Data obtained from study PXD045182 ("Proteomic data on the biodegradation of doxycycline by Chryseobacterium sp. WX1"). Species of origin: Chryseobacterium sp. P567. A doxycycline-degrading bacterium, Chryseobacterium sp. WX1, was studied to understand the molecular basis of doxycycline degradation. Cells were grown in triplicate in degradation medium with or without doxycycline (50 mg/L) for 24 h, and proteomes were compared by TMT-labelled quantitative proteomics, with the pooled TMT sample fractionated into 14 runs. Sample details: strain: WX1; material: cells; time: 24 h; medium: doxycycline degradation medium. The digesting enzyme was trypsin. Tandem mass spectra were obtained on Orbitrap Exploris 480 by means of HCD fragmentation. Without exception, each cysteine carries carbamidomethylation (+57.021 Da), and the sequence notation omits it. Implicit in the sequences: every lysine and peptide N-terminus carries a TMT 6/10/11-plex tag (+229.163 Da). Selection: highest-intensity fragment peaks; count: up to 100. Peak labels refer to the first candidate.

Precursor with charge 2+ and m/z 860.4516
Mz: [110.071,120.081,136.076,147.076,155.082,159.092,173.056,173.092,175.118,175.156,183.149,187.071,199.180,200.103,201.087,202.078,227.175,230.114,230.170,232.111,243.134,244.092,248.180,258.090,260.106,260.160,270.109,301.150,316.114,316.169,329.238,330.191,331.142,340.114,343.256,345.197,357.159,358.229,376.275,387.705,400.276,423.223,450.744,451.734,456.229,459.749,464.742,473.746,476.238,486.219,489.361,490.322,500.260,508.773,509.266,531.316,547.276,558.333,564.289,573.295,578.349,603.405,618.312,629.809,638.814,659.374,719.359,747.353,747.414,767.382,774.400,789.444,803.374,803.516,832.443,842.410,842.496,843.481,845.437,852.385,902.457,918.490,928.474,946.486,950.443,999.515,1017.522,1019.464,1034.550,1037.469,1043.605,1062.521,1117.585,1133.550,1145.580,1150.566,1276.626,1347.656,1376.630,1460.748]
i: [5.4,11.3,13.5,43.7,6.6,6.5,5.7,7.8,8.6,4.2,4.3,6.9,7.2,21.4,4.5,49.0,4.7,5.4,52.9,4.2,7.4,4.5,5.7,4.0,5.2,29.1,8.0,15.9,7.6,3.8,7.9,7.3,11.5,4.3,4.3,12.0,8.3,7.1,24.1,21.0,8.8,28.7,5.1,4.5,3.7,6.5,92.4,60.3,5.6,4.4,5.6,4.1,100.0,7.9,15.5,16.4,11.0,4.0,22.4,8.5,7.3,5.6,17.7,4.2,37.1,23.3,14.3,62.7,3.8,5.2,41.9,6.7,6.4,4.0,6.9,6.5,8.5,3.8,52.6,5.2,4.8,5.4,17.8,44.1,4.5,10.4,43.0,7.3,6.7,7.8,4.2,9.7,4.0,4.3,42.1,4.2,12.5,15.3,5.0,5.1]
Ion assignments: y1 147.08 | intact tag 230.17 | y2-NH3 243.13 | y2 260.16 | TAQ internal 301.15 | MAL internal 316.17 | b1 329.24 | AMQ internal 331.14 | b2 400.28 | b3 531.32 | b4 659.37 | b5 774.40 | b6 845.44 | a7 918.49 | b7-H2O 928.47 | b7 946.49 | b8-H2O 999.52 | b8 1017.52 | a9 1117.59 | b9 1145.58 | b10 1276.63 | b11 1347.66 | b12 1460.75
Suggested sequence: VAMQDATAQMALLQ (confidence 0.99)
Molecular formula: C70[13C]4H127N18[15N]O23S2; Calculated monoisotopic mass: 1718.8898 Da; Intensity explained: 35%; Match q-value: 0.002; Cleavage: one end was not made by the enzyme; Order not shown by the fragments: none